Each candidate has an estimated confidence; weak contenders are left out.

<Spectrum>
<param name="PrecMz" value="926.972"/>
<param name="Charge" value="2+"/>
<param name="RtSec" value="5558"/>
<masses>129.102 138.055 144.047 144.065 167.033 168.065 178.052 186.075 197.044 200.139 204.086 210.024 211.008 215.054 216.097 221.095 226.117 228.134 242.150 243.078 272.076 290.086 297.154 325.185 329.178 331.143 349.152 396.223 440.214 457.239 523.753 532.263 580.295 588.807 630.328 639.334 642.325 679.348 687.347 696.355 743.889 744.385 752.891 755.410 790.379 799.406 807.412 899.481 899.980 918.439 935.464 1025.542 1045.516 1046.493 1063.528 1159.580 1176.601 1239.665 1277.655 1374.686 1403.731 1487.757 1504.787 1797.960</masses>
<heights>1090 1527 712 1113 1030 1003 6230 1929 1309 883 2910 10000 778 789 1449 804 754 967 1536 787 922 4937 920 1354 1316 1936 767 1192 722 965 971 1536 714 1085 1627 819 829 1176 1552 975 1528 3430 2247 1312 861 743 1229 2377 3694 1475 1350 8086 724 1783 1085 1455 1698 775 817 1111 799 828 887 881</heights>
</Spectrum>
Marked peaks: y2 +MA = 221.10; y3 +Q = 349.15; b6 = 679.35; b7 +Q = 807.41; b8 +Q = 935.46; b9 +Q = 1063.53; b9++ = 532.26; b10 +L = 1176.60; b10++ = 588.81; b11 +T = 1277.66; b11++ = 639.33; b12++ +N = 696.36; b13 +L = 1504.79; b13++ = 752.89; y3-H2O = 331.14; b3-H2O = 325.19; b4-H2O = 396.22; b7-NH3 = 790.38; b8-NH3 = 918.44; b9-H2O = 1045.52; b9-NH3 = 1046.49; b9-NH3++ = 523.75; b10-NH3 = 1159.58; b10-NH3++ = 580.30; b11-H2O++ = 630.33; b12-NH3 = 1374.69; b12-H2O++ = 687.35; b13-NH3 = 1487.76; b13-H2O++ = 743.89; b13-NH3++ = 744.39; LTN internal = 329.18; QLTN internal = 457.24
Peptide call: QTIAHQQQQLTNLQMA
P(correct): 0.99
Formula: C77H129N25O26S; Cleavages seen: 9 of 15; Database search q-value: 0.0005

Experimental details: Species in the dataset: Homo sapiens and Mus musculus. The protease here was trypsin. Instrument = Q Exactive.